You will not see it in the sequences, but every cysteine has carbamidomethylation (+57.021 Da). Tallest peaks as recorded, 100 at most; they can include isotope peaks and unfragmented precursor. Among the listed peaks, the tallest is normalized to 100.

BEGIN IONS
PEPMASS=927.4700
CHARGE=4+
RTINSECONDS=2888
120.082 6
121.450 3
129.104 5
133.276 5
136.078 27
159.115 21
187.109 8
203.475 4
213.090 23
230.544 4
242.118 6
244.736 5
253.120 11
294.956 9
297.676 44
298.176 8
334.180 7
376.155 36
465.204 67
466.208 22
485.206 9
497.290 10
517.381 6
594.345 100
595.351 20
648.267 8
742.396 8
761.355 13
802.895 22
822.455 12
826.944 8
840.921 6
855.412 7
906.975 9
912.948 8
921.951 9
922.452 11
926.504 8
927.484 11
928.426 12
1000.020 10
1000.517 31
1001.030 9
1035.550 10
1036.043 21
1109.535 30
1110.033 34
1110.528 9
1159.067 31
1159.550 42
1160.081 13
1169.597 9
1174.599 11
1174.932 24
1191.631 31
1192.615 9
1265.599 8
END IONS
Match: SVFM[+15.9949]PRPQAVGSSNYASTSAGLKYPGSGADLPPPQR
Posterior probability: 90%
Mods: oxidation on M4 | Elemental formula: C162H252N46O52S | Precursor mass error: +8.1 ppm | Taxon: Homo sapiens
Peak assignments: imm F (120.082), imm Y (136.078), a2 (159.115), b2 (187.109), internal-PGS (242.118), y5^2+ (297.676), y5^2+ isotope (298.176), b3 (334.180), internal-PGSGAD (485.206), y4 (497.290), y5 (594.345), y5 isotope (595.351), y7 (822.455), y16^2+ (826.944), y20^2+ (1000.020), y21^2+ (1035.550), y21^2+ isotope (1036.043), b11-NH3 (1169.597), y12-NH3 (1174.599), y12 (1191.631)

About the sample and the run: Taxonomy: Homo sapiens. Digest: trypsin. Acquired with HCD fragmentation.